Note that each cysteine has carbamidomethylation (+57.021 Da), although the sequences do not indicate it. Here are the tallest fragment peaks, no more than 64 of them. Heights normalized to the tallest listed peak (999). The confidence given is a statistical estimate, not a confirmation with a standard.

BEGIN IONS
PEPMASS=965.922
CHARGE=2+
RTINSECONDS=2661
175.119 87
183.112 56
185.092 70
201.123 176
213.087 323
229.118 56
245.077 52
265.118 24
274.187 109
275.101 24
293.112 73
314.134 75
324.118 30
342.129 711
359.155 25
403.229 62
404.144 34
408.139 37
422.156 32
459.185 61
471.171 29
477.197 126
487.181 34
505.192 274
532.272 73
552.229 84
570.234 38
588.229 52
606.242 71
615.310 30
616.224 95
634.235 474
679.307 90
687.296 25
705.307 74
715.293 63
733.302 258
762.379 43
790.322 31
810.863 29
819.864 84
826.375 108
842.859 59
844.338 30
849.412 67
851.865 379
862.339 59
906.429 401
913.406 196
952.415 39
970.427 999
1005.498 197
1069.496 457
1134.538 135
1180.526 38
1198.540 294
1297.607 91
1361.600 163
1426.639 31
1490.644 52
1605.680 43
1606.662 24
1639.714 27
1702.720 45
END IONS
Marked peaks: 175.12: y1, 185.09: PD-28 internal, 201.12: a2, 213.09: PD internal, 229.12: b2, 245.08: DE internal, 265.12: EY-28 internal, 274.19: y2, 275.10: EY-18 internal, 293.11: EY internal, 324.12: PDE-18 internal, 342.13: PDE internal, 403.23: y3, 404.14: EYE-18 internal, 408.14: DEY internal, 422.16: EYE internal, 505.19: PDEY internal, 532.27: y4, 552.23: b5-18, 570.23: b5, 615.31: y5-64, 634.24: PDEYE internal, 679.31: y5, 705.31: a6, 715.29: b6-18, 733.30: b6, 762.38: y6-64, 819.86: y14-64^2, 826.38: y6, 842.86: y14-18^2, 844.34: b7-18, 849.41: y7-64, 851.87: y14^2, 862.34: b7, 906.43: y8-64, 913.41: y7, 952.42: y8-18, 970.43: y8, 1005.50: y9-64, 1069.50: y9, 1134.54: y10-64, 1180.53: y10-18, 1198.54: y10, 1297.61: y11-64, 1361.60: y11, 1426.64: y12-64, 1490.64: y12, 1605.68: y13, 1702.72: y14
Putative IDs:
  EVPDEYEVGSFM[Oxidation]EEVR, probability 0.99
Formula: C83H123N19O32S | Theoretical neutral mass: 1929.8302 Da | Bonds covered: 14 of 15 | From protein: Dickkopf-related protein 3 (DKK3, Q9UBP4) | Location: 303-318 | Species: Homo sapiens | Residues the ladder does not order: E1-V2

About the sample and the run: Source species: Homo sapiens. The sample was digested using trypsin. Fragmentation type: HCD.